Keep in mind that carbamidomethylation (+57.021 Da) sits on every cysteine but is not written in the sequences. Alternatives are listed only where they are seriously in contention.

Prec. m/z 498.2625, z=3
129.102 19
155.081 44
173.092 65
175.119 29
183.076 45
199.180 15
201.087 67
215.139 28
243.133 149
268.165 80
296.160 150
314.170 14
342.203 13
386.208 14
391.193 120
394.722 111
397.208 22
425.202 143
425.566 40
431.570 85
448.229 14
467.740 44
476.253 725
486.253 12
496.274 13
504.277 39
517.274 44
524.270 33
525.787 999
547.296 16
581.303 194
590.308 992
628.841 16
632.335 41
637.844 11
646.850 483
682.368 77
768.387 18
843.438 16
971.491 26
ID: EALEVYRQLSER [99%]
Modifications: none
Chemical formula: C64H105N19O22
Matched intensity: 95%
Bonds covered: 10 of 11
Measured neutral mass: 1491.766 Da
Matched peaks: y1 175.12, y3 391.19, y4 504.28, y5 632.34, y6++ 394.72, y7++ 476.25, y8++ 525.79, y9++ 590.31, y10++ 646.85, y10+++ 431.57, y11++ 682.37, b2 201.09, b3 314.17, y6-NH3++ 386.21, y7-NH3++ 467.74, y8-NH3++ 517.27, y9-H2O++ 581.30, y10-H2O++ 637.84, b2-H2O 183.08, b3-H2O 296.16, b4-H2O 425.20, b5-H2O 524.27, b7-H2O 843.44, b8-H2O 971.49, b8-H2O++ 486.25, a2 173.09, internal LE-CO 215.14, internal LE 243.13, internal LEV 342.20, internal YRQ 448.23, internal VYRQ 547.30

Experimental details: The sample: run type: standard. The data were collected using HCD fragmentation. The peptides are synthetic standards.